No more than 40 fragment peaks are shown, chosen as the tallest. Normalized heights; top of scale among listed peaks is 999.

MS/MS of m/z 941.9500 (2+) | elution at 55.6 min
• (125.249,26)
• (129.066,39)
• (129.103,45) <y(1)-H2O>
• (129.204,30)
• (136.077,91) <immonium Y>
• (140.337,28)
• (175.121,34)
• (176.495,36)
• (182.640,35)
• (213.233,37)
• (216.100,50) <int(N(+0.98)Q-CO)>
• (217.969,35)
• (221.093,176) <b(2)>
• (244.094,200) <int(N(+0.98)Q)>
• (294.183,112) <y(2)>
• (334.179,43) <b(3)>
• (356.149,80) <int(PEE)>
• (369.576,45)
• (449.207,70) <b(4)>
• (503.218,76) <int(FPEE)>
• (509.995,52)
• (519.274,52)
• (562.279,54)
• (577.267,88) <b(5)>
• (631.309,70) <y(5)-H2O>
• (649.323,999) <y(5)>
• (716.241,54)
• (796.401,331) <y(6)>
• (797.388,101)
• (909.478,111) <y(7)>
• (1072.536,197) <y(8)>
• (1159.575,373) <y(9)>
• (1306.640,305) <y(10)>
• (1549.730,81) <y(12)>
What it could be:
1) YGIN(+0.98)QFSYLFPEEFK | 95%
Molecular formula: C92H123N17O26
Precursor error: +1.6 ppm
Share of listed intensity explained: 84%
Protein match: Cathepsin O (CTSO, P43234)
Position in protein: 67-81
Precursor neutral mass: 1881.885 Da

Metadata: The sample was taken from Homo sapiens. Fragmentation technique: HCD.